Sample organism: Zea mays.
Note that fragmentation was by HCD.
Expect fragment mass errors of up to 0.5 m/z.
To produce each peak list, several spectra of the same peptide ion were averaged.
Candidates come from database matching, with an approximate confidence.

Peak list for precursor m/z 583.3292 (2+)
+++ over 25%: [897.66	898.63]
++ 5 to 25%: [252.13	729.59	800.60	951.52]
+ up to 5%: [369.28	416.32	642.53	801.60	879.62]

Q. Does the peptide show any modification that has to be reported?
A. Negative.

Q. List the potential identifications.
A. MHPASLILGAR
Conf.: 99%

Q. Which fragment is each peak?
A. y9 = 897.66; y9 13C = 898.63; b2-NH3 = 252.13; y7 = 729.59; y8 = 800.60; y4 = 416.32; y9-H2O = 879.62; y6 = 642.53; y8 13C = 801.60

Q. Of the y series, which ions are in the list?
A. y4, y6, y7, y8 and y9.

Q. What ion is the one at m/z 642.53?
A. Identity of m/z 642.53: y6 - the last 6 residues (LILGAR), charge 1+.